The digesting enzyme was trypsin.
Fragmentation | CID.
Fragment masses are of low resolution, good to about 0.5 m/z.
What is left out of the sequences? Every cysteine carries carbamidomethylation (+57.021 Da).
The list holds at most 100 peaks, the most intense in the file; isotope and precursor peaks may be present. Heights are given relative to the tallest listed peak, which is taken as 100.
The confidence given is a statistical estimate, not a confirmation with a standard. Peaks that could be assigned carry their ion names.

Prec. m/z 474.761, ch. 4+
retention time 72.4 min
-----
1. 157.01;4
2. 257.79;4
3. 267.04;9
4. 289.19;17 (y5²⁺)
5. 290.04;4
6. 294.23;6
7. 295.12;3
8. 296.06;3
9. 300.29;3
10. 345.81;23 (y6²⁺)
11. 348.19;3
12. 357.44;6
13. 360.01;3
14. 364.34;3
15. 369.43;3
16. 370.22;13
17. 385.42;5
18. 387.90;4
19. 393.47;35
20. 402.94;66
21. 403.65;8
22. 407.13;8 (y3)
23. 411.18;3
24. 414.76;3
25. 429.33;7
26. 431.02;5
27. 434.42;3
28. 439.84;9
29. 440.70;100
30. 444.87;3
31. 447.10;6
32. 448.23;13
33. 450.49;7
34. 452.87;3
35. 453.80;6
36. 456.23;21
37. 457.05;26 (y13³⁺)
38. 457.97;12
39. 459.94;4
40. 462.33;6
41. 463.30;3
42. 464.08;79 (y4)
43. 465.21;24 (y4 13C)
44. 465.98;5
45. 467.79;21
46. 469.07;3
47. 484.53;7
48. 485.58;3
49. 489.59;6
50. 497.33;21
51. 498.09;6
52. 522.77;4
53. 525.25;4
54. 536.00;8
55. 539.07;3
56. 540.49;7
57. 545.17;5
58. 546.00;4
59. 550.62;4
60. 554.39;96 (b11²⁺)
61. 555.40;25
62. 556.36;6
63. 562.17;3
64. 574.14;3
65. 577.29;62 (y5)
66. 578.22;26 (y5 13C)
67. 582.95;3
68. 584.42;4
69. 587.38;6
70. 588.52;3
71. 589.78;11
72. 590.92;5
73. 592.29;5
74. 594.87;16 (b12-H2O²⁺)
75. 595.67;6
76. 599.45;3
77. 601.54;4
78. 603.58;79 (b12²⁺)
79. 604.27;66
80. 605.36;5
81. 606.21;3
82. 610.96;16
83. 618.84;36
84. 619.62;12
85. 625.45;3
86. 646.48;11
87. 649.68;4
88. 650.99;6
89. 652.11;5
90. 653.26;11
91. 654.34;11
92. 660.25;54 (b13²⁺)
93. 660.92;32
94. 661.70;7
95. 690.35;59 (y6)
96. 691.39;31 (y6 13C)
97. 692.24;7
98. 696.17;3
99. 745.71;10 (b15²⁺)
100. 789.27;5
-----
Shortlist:
1) VEADLAGHGQEVLIGLFK (high, 99%)
PTMs: none | Chemical formula: C86H138N22O26 | Calculated monoisotopic mass: 1895.0153 Da | Backbone bonds with an ion: 6 of 17 | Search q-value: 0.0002 | Observed mass: 1895.015 Da